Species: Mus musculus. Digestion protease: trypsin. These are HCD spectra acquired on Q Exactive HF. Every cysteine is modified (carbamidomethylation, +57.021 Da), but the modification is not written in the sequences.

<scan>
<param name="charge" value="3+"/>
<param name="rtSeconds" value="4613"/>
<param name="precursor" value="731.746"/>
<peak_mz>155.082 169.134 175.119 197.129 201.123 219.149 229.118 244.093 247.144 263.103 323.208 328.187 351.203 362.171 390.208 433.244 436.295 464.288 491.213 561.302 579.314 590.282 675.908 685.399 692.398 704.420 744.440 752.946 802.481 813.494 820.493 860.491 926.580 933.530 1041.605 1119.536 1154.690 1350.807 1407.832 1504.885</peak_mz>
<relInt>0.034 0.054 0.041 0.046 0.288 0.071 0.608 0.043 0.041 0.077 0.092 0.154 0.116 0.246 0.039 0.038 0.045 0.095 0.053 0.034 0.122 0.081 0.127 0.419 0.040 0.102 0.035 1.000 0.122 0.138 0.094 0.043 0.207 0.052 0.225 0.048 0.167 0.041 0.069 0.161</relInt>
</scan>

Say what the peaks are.
* 155.082 = internal PG
* 169.134 = internal VP-CO
* 175.119 = y(1)
* 197.129 = internal VP
* 201.123 = a(2)
* 219.149 = internal VF-CO
* 229.118 = b(2)
* 247.144 = internal VF
* 263.103 = internal FD
* 328.187 = b(3)
* 351.203 = internal VPGP
* 362.171 = internal VFD
* 390.208 = y(3)
* 464.288 = internal PGPVL
* 491.213 = internal EVFD
* 579.314 = internal PGPVLD
* 590.282 = b(5)
* 675.908 = y(12)^2
* 685.399 = y(6)
* 704.420 = y(13)^2
* 744.440 = y(14)-NH3^2
* 752.946 = y(14)^2
* 802.481 = y(15)^2
* 813.494 = y(7)
* 926.580 = y(8)
* 933.530 = y(17)^2
* 1041.605 = y(9)
* 1154.690 = y(10)
* 1350.807 = y(12)
* 1407.832 = y(13)
* 1504.885 = y(14)

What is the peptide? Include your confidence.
{"VEVFDVPGPVLDLKPVVTNR": "99%"}

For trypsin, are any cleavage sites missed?
There are none.

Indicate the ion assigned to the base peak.
The ion at m/z 752.946 is y(14)^2, corresponding to the last 14 residues (PGPVLDLKPVVTNR), charge 2+.

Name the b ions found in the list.
b2, b3 and b5.

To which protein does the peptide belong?
Titin (Ttn, A2ASS6), residues 16980 to 16999.